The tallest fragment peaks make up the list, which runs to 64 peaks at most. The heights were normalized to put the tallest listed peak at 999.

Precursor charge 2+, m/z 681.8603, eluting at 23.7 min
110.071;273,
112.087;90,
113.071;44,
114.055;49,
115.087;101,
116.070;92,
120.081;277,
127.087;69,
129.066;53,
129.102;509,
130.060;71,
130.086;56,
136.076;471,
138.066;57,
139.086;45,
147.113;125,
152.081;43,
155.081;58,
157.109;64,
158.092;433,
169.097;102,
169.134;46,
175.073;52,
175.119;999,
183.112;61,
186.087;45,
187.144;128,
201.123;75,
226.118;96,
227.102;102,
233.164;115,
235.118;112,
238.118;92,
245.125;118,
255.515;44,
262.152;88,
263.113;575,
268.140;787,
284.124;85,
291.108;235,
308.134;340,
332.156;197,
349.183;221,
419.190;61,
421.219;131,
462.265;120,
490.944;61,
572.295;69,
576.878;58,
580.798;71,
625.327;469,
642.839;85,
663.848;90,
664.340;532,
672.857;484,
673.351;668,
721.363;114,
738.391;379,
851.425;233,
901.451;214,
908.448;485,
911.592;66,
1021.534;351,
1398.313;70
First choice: [Carbamidomethyl]-QRLGPEYISSR (probable, 85%); else something unlisted (unlikely, 15%)
PTMs: carbamidomethylation on the N-terminus
Elemental formula: C58H95N19O19
Calculated mass: 1361.7052 Da
Precursor error: +0.6 ppm
Cleavages seen: 9 of 10
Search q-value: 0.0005
Taxon: Homo sapiens
Measured neutral mass: 1361.706 Da
Order not shown by the fragments: P5-E6
Matched peaks:
m/z 175.12: y1
m/z 673.35: parent-NH3 2+
m/z 908.45: y8
m/z 672.86: parent-H2O 2+
m/z 136.08: imm. Y
m/z 625.33: y5
m/z 158.09: a1
m/z 738.39: b6
m/z 1021.53: y9
m/z 851.43: y7
m/z 349.18: y3
m/z 901.45: b7
m/z 332.16: y3-NH3
m/z 462.27: y4
m/z 245.13: y2-NH3
m/z 721.36: b6-NH3
m/z 227.10: PE internal
m/z 112.09: imm. R-NH3
m/z 262.15: y2
m/z 284.12: GPE internal
m/z 201.12: IS internal
m/z 127.09: GP-CO internal
m/z 157.11: y1-H2O
m/z 183.11: IS-H2O internal
m/z 155.08: GP internal
m/z 175.07: SS internal
m/z 186.09: b1

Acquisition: Organism(s): Homo sapiens. Proteins were subjected to digestion with trypsin. Mass spectrometer: Q Exactive. Fragmentation method: HCD.